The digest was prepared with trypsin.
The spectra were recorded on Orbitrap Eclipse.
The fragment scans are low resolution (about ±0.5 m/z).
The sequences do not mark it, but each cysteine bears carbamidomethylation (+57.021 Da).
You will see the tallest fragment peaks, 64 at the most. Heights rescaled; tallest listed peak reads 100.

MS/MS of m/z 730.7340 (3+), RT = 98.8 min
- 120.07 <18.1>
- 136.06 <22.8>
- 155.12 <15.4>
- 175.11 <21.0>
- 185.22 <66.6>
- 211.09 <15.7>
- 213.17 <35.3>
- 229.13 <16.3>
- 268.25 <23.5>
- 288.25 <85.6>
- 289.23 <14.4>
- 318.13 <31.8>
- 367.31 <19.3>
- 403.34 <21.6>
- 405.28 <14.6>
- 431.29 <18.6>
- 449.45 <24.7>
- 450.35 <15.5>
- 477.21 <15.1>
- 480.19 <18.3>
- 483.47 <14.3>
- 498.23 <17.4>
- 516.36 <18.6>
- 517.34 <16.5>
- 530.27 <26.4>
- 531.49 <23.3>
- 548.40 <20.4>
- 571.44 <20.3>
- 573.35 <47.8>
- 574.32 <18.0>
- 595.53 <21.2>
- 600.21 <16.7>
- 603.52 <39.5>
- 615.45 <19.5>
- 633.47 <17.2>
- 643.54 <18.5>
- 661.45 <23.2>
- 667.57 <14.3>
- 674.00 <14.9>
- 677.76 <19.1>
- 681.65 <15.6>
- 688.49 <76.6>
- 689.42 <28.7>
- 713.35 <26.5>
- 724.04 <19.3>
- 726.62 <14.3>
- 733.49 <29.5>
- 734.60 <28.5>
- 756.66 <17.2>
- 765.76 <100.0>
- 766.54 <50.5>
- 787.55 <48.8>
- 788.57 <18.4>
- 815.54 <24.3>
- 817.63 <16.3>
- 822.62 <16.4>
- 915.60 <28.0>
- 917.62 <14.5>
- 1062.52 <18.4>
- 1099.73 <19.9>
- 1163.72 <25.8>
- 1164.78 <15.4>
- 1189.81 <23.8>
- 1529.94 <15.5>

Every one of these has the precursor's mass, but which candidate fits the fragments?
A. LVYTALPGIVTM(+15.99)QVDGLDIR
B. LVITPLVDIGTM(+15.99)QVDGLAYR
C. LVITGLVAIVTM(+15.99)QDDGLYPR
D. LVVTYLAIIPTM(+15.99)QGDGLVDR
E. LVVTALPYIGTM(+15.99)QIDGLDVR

A; LVYTALPGIVTM(+15.99)QVDGLDIR. How many b and y ions match? 18 for A, 2 for B, 3 for C, 4 for D and 9 for E.

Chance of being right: 0.99
Interpreted peaks: imm Y 136.06, y1 175.11, a2 185.22, b2 213.17, y2 288.25, y3 403.34, b4 477.21, y4 516.36, b5 548.40, y5 573.35, y5 isotope 574.32, a6 633.47, b6-H2O 643.54, b6 661.45, y6 688.49, y6 isotope 689.42, y14-H2O++ 756.66, y14++ 765.76, y7 787.55, y7 isotope 788.57, b8 815.54, y8 915.60, y9 1062.52, y10 1163.72, y10 isotope 1164.78, y14 1529.94